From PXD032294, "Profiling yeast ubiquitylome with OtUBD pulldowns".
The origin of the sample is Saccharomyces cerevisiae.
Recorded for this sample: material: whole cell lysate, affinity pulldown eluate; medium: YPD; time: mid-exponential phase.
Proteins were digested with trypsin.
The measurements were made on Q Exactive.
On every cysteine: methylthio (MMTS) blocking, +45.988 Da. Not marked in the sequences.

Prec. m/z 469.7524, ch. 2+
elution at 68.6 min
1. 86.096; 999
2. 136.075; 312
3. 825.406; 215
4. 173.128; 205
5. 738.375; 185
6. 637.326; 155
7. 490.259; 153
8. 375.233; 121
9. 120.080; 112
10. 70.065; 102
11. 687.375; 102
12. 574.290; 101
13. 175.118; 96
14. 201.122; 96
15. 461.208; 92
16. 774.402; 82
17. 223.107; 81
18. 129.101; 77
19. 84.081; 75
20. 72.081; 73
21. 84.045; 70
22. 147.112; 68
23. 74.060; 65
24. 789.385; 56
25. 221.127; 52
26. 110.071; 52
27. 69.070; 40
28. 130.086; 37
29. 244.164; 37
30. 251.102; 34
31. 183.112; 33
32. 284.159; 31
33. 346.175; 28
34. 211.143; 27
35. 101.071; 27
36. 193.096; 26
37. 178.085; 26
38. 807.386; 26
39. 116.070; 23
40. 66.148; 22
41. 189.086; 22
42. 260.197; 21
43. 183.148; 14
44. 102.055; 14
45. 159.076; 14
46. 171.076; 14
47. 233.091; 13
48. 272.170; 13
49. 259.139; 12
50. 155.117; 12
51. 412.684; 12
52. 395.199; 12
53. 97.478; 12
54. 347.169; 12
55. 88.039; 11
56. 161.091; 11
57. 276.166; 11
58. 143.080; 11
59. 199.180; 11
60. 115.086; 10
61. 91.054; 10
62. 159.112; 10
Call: ISTFDVTR
Conf.: 0.99
Modifications: none | Molecular formula: C41H67N11O14 | Monoisotopic mass: 937.4869 Da | Precursor error: +3.6 ppm | Matched intensity: 58% | Bond coverage: 7 of 7 | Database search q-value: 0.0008 | Order taken from the database: none
Fragment assignments: imm. L/I at 86.096, y7 at 825.406, a2 at 173.128, y6 at 738.375, y5 at 637.326, y4 at 490.259, y3 at 375.233, imm. F at 120.080, y1 at 175.118, b2 at 201.122, imm. V at 72.081, imm. T at 74.060, b2-H2O at 183.112, b3-H2O at 284.159, int ST at 189.086, int ST-H2O at 171.076, y2-NH3 at 259.139, imm. D at 88.039, int ST-CO at 161.091, y2 at 276.166